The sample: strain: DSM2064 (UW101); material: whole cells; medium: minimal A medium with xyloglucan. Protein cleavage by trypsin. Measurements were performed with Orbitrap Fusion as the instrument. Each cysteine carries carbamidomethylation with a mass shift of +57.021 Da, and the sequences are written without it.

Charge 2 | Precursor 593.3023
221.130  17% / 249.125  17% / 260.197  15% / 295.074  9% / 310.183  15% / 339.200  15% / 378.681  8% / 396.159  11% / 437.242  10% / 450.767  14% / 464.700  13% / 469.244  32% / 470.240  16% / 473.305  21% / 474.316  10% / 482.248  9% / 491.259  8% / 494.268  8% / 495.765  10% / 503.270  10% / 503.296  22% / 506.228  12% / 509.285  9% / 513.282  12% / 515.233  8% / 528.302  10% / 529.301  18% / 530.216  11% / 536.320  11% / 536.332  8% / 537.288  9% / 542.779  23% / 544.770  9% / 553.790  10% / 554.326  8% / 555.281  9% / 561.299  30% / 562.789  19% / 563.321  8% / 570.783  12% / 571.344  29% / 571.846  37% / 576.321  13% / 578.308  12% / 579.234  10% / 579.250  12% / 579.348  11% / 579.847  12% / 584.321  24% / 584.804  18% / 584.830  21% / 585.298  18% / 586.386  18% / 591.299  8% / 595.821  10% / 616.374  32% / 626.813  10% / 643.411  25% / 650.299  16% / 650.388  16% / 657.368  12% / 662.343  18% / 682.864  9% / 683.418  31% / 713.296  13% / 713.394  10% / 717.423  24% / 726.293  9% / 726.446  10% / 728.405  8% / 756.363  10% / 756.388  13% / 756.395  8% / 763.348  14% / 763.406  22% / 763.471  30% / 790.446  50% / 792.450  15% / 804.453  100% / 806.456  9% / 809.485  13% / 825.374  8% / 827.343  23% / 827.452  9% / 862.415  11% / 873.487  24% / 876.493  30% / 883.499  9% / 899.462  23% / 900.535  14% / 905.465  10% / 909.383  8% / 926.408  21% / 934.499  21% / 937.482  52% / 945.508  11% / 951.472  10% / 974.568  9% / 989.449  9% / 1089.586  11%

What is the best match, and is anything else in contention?
* TFM(ox)M(ox)GLNVKL | near certain, 99%

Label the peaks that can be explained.
a2 (221.130) | b2 (249.125) | y2 (260.197) | b3 (396.159) | y8²⁺ (469.244) | y4 (473.305) | y9²⁺ (542.779) | y5 (586.386) | y6 (643.411) | b6 (713.296) | y7-CH4SO (726.446) | y7 (790.446) | b7 (827.343) | b8-CH4SO (862.415) | y8-CH4SO (873.487) | b8-NH3 (909.383) | b8 (926.408) | y8 (937.482)

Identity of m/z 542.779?
Peak m/z 542.779 -> y9²⁺: the last 9 residues (FMMGLNVKL), charge 2+.

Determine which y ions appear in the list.
y2, y4, y5, y6, y7, y8 and y9.

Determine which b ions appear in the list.
b2, b3, b6, b7 and b8.

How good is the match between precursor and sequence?
Using the theoretical m/z of 593.3040, one obtains an error of -2.8 ppm.